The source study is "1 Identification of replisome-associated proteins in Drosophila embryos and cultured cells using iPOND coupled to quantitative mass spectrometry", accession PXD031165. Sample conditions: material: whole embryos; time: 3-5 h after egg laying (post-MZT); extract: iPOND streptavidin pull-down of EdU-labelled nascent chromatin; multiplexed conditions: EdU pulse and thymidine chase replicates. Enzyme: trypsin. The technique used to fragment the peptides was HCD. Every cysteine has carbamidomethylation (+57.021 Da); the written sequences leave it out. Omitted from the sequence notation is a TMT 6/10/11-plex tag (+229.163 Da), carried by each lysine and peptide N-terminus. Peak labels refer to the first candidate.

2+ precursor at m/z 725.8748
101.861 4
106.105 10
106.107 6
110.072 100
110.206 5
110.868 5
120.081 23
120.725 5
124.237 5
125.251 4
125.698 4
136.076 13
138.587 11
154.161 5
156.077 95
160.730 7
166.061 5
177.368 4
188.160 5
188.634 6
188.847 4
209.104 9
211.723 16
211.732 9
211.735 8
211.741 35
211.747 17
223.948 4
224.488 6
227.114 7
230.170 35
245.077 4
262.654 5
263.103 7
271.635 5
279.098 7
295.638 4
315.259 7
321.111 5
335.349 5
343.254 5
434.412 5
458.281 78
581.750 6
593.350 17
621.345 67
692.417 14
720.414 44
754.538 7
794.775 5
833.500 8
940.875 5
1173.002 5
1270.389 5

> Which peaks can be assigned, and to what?
immonium H 110.072
immonium F 120.081
immonium Y 136.076
y1 156.077
y2-H2O 209.104
y2 227.114
cleaved tag 230.170
int. DE 245.077
int. FD 263.103
int. DY 279.098
a1 315.259
b1 343.254
b2 458.281
a3 593.350
b3 621.345
a4 692.417
b4 720.414
b5 833.500

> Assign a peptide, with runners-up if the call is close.
- LDYVIFDEAH | confident, 99%

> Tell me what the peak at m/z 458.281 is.
The peak at m/z 458.281 is b2: the first 2 residues (LD), charge 1+.

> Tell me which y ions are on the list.
y1 and y2.

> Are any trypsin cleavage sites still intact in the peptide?
No.

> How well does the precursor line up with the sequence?
Since the calculated m/z is 725.8744, the error works out to +0.5 ppm.